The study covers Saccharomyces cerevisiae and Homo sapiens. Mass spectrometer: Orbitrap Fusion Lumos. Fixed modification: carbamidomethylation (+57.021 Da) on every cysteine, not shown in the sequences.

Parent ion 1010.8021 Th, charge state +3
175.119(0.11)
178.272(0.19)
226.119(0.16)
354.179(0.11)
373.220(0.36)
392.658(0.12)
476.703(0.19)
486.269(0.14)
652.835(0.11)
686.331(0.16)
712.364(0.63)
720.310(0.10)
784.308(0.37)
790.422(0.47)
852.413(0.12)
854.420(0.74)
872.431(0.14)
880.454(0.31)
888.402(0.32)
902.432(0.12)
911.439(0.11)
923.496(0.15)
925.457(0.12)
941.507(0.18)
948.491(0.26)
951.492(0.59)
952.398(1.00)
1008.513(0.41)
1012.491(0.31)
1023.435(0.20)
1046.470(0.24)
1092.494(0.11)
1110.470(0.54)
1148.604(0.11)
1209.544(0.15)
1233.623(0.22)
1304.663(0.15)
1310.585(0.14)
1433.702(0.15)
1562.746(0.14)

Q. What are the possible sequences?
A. ISREPEPAAGPQAEESATVSAPAPM[Oxidation]S[Phospho]PTR, firm, 98%

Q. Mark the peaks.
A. y1+ (175.12), int PQ (226.12), int AGPQ (354.18), y3+ (373.22), y6++ (392.66), y8++ (476.70), b4+ (486.27), b13++ (652.84), y6-H3PO4+ (686.33), b6+ (712.36), y6-CH4SO+ (720.31), y6+ (784.31), y8-H3PO4+ (854.42), b8+ (880.45), y8-CH4SO+ (888.40), b18-H2O++ (902.43), b18++ (911.44), a9+ (923.50), y9-H3PO4+ (925.46), b9+ (951.49), y8+ (952.40), b10+ (1008.51), y10-H3PO4+ (1012.49), y9+ (1023.44), y10-CH4SO+ (1046.47), y10+ (1110.47), y11+ (1209.54), b12+ (1233.62), b13+ (1304.66), y12+ (1310.59), b14+ (1433.70), b15+ (1562.75)

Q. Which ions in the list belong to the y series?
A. y1, y3, y6, y8, y9, y10, y11 and y12.

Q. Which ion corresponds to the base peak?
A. Ion y8+ is the peak at m/z 952.398: the last 8 residues (PAPMSPTR), charge 1+.

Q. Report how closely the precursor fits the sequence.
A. The calculated m/z equals 1010.8007; accordingly, the error equals +1.4 ppm.

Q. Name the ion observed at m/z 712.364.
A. The ion at m/z 712.364 is b6+, corresponding to the first 6 residues (ISREPE), charge 1+.